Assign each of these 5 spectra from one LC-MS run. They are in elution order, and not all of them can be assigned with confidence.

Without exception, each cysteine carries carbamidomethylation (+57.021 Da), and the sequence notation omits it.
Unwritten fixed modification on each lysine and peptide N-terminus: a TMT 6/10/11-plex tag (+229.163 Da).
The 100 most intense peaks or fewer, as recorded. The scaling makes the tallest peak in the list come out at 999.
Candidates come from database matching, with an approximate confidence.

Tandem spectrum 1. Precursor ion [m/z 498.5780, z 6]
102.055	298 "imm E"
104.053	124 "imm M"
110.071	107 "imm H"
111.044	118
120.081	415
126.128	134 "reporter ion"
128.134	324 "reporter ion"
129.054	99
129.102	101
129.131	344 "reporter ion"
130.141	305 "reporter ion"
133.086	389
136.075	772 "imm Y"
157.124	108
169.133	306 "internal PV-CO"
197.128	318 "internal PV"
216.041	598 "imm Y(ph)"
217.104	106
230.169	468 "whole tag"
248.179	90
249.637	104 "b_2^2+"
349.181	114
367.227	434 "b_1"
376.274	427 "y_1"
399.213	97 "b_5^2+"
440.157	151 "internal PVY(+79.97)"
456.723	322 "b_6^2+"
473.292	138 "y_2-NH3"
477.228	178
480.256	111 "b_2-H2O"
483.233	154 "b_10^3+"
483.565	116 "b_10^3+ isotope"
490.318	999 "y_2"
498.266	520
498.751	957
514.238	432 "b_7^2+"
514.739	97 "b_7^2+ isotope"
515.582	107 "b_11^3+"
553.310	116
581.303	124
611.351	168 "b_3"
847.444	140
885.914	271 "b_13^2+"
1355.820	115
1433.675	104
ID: HMLGEDDYTRPPEPVY(+79.97)STVNK - fair, 75%; alternatively HMLGEDDYTRPPEPVYS(+79.97)TVNK - speculative, 15%; alternatively HMLGEDDYTRPPEPVYST(+79.97)VNK - speculative, 5%
From protein: Disks large homolog 2 (Dlg2, Q91XM9)
Observed mass: 2985.424 Da

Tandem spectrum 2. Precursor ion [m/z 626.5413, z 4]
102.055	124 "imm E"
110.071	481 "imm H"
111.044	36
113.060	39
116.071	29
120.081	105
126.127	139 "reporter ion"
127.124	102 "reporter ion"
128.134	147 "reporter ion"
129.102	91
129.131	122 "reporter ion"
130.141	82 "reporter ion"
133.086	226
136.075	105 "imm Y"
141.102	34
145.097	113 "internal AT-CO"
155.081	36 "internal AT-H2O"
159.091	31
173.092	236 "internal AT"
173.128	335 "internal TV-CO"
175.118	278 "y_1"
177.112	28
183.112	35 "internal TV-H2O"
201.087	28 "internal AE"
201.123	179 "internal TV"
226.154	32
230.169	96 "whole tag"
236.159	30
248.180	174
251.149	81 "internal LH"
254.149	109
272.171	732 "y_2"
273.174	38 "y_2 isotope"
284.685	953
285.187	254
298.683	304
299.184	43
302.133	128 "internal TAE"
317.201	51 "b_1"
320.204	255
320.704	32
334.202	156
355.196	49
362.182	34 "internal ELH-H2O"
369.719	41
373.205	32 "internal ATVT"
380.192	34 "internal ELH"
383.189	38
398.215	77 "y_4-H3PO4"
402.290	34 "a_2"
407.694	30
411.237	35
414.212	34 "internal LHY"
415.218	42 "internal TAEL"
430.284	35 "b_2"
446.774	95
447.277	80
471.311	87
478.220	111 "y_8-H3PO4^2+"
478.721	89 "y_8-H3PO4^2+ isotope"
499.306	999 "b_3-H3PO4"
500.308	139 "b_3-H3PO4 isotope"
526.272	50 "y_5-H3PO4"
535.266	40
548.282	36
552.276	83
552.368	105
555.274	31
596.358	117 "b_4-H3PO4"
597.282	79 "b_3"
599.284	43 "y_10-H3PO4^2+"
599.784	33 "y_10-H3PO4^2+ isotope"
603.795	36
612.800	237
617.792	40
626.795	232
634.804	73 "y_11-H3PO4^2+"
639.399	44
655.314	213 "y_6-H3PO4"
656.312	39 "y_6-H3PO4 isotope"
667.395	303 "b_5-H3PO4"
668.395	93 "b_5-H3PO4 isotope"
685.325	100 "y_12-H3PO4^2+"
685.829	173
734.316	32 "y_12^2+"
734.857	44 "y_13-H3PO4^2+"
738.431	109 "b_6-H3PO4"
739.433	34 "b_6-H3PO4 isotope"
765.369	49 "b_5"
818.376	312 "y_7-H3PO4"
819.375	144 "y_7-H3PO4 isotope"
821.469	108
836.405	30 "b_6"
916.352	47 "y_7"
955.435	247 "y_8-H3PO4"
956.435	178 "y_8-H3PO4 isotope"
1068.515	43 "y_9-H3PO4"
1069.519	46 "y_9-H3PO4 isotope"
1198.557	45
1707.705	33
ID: SLS(+79.97)PAATVTAELHYEQGS(+79.97)PR - firm, 99%
Formula: C99[13C]4H166N27[15N]O40P2
Precursor mass error: -1.4 ppm
From protein: Phospholipid transfer protein C2CD2L (C2cd2l, Q80X80)
Observed mass: 2502.136 Da

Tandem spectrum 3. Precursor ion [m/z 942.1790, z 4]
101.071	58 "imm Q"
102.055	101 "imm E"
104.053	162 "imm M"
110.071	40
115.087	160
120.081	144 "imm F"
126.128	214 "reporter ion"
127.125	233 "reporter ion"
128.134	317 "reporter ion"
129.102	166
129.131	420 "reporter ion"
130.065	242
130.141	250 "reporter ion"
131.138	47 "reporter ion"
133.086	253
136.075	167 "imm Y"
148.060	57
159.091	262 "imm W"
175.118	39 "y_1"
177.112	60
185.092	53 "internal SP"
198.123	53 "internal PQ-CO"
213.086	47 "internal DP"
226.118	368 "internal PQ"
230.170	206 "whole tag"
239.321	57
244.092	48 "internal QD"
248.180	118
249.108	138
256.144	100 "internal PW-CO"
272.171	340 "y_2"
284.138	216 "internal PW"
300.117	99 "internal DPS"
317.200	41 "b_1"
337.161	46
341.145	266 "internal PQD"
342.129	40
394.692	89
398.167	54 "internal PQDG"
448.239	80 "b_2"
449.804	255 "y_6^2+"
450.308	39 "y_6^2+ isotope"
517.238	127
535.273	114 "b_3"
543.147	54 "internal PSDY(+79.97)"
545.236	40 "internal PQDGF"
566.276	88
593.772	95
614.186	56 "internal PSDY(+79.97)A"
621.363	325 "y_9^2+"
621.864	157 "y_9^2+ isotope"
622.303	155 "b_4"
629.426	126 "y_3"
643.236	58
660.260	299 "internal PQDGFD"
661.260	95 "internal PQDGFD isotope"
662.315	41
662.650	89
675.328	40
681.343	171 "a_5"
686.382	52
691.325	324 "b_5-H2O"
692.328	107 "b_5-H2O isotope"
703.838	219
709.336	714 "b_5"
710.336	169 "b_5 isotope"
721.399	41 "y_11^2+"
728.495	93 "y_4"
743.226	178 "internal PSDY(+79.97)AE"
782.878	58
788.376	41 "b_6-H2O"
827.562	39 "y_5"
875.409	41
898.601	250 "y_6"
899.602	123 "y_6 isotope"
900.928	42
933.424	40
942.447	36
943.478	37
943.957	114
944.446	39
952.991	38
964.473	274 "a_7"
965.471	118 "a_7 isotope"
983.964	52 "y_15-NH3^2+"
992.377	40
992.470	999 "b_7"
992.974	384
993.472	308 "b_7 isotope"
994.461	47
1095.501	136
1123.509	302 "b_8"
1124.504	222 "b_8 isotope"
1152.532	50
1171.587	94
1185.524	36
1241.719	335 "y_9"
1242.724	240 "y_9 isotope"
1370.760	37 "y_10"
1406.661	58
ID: SMSSSPWMPQDGFDPSDY(+79.97)AEPMDAVVKPR - good, 95%; alternatively SMSSSPWMPQDGFDPS(+79.97)DYAEPMDAVVKPR - speculative, 5%
Formula: C156[13C]8H248N37[15N]2O54PS3
Precursor mass error: -2.6 ppm
From protein: Rho GTPase-activating protein 35 (Arhgap35, Q91YM2)
Observed mass: 3764.687 Da

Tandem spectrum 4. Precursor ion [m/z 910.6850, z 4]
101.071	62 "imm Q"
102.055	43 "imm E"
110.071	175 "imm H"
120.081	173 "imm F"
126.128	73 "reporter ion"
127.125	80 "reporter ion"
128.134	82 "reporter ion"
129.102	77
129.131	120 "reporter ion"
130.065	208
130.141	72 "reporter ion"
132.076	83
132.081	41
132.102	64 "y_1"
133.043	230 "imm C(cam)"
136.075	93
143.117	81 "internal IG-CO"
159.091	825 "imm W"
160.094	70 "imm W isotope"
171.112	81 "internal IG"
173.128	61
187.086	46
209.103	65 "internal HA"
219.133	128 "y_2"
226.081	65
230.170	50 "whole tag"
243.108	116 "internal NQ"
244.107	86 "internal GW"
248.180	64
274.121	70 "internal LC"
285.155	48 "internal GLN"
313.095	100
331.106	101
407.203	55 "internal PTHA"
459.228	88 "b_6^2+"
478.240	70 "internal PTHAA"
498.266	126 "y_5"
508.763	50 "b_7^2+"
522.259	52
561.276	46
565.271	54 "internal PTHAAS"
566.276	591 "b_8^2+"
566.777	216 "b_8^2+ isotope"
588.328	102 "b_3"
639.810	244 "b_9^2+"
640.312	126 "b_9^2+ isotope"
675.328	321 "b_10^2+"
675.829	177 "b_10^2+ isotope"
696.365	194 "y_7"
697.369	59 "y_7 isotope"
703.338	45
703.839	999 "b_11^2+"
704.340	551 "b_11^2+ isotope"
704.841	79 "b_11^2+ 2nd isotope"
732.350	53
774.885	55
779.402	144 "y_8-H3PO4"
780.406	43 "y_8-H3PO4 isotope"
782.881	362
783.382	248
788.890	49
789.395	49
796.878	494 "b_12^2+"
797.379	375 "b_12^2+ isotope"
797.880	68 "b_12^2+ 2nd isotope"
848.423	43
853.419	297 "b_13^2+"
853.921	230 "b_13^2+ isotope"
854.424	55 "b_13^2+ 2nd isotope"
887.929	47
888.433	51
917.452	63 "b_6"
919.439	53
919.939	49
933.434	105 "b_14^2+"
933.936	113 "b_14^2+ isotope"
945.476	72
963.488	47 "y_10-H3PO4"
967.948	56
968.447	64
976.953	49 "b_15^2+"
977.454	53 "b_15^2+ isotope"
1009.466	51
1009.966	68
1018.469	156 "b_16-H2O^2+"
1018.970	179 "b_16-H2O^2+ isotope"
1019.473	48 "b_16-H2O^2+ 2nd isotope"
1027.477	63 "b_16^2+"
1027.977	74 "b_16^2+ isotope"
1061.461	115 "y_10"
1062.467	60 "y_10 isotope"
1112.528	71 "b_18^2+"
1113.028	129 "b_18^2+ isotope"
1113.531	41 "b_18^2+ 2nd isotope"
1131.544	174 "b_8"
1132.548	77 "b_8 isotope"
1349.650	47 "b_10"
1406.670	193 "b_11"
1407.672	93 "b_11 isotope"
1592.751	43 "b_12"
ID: RSDAEEVDFAGWLCSTIGLNQPST(+79.97)PTHAASI - good, 85%
Formula: C151[13C]4H241N41[15N]O55PS
Precursor mass error: +5.3 ppm
From protein: Dual specificity mitogen-activated protein kinase kinase 1 (Map2k1, P31938)
Observed mass: 3638.711 Da

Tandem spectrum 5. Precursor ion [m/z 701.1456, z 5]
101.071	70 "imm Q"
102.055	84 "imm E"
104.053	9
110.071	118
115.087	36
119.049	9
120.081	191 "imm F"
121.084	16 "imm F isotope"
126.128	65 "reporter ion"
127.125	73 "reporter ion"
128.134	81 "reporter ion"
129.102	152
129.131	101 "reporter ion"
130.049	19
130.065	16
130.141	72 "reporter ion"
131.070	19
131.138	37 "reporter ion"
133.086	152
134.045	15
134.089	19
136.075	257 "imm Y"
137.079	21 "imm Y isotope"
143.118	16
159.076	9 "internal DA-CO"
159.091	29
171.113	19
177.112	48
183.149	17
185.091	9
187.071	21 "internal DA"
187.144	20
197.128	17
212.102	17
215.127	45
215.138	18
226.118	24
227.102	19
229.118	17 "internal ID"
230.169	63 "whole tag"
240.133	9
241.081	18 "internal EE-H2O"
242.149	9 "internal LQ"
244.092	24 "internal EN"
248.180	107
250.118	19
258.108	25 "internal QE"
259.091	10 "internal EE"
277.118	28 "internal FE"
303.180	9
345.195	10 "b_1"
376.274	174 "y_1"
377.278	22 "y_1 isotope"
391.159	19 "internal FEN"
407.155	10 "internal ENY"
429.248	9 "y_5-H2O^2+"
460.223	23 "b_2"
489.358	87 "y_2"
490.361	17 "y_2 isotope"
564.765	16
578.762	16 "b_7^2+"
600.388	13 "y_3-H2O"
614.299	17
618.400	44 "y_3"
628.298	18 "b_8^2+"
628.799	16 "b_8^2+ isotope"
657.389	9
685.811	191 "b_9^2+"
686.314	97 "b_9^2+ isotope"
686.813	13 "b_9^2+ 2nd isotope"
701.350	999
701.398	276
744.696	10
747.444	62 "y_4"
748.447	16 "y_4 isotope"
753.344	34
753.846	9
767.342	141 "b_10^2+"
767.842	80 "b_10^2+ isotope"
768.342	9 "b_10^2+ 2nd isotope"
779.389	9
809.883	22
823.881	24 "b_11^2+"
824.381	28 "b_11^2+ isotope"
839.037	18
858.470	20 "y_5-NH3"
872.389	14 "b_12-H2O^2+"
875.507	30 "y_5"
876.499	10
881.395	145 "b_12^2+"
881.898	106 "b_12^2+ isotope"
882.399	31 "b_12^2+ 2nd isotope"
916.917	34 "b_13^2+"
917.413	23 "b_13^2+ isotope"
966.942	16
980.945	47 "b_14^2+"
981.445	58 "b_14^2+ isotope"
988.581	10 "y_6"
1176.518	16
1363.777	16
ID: DDSY(+79.97)RPIVDYIDAQFENYLQEELK - good, 90%
Formula: C149[13C]8H236N33[15N]2O53P
Precursor mass error: +3.5 ppm
From protein: Septin-8 (Septin8, Q8CHH9)
Observed mass: 3500.692 Da

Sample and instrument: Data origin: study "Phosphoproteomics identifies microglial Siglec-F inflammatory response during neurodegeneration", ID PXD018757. Sample species: Mus musculus. The proteins underwent trypsin digestion. Peptide fragmentation: HCD.